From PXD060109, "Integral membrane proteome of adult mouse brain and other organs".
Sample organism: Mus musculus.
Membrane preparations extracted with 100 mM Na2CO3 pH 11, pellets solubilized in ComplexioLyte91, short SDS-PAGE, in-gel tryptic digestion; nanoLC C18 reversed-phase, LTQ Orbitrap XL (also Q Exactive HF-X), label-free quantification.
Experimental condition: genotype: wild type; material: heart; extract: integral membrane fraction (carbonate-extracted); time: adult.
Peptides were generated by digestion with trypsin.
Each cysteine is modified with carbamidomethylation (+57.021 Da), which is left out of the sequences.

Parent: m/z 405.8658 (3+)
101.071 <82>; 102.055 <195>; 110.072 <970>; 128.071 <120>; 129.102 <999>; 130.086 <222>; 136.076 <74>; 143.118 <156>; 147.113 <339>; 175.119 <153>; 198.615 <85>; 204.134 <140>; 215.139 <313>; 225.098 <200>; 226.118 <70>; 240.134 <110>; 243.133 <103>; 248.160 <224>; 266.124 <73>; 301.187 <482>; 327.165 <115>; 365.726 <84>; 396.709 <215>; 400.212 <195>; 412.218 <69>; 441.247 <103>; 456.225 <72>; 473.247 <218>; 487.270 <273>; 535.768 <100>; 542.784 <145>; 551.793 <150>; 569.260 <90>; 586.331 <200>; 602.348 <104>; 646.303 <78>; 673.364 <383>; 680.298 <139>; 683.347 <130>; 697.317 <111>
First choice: EKSPQDTEPGK
Certainty: 0.90
Other candidates: none
Formula: C50H82N14O21
Protein: Prostate androgen-regulated mucin-like protein 1 homolog (Parm1, Q923D3)
Position in protein: 209-219
Measured neutral mass: 1214.576 Da
Peak annotations: y1 at 147.113, y2 at 204.134, y3 at 301.187, y6 at 646.303, y1-18 at 129.102, y1-17 at 130.086, y4-18 at 412.218, b2-18 at 240.134, b3-18 at 327.165, a1 at 102.055, internal-KSPQ at 441.247, immonium Q at 101.071